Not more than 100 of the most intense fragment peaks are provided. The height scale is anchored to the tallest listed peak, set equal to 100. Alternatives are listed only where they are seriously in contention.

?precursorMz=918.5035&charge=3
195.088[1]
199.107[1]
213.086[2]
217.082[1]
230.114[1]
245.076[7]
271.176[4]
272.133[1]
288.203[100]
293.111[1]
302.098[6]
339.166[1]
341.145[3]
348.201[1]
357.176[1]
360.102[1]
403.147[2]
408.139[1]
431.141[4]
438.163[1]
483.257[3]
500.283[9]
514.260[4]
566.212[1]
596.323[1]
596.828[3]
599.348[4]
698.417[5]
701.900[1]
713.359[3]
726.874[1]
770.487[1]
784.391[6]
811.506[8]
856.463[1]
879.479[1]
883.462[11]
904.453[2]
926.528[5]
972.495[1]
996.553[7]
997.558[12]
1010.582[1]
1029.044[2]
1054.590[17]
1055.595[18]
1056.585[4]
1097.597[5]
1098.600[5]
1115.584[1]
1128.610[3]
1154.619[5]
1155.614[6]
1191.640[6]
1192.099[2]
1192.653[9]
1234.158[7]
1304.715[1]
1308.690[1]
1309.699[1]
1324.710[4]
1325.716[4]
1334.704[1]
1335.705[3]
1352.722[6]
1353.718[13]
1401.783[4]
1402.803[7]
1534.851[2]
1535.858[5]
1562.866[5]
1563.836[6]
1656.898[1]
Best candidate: RDLEQAAVITGPTPLHGADIVVPDLR
P(correct): 99%
Alternative assignments: none found
Modified residues: none
Calculated mass: 2752.4872 Da
Precursor error: +0.5 ppm
Explained intensity: 72%
Residues whose order the peaks leave open: R1-D2, L3-E4, P12-T13, P23-D24, L25-R26
Identified fragments: 195.088 [int. HG] | 199.107 [int. PT] | 213.086 [int. PD] | 271.176 [y2-NH3] | 272.133 [b2] | 288.203 [y2] | 348.201 [int. PLH] | 357.176 [b6++] | 483.257 [y4-NH3] | 500.283 [y4] | 514.260 [b4] | 596.323 [y11++] | 599.348 [y5] | 698.417 [y6] | 713.359 [b6] | 784.391 [b7] | 811.506 [y7] | 879.479 [y17++] | 883.462 [b8] | 926.528 [y8] | 996.553 [b9] | 997.558 [y9] | 1054.590 [y10] | 1055.595 [y10 isotope] | 1056.585 [y21++] | 1097.597 [b10] | 1098.600 [b10 isotope] | 1154.619 [b11] | 1155.614 [b11 isotope] | 1191.640 [y11] | 1304.715 [y12] | 1334.704 [b13-H2O] | 1335.705 [b13-NH3] | 1352.722 [b13] | 1401.783 [y13] | 1534.851 [a15] | 1562.866 [b15] | 1656.898 [y16]

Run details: The sample was taken from Microbacterium sp. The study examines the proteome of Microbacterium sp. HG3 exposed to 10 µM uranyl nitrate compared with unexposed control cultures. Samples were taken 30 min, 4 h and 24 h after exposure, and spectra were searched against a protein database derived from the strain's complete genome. Sample details: strain: HG3. The digestion used trypsin. Measured on Q Exactive HF.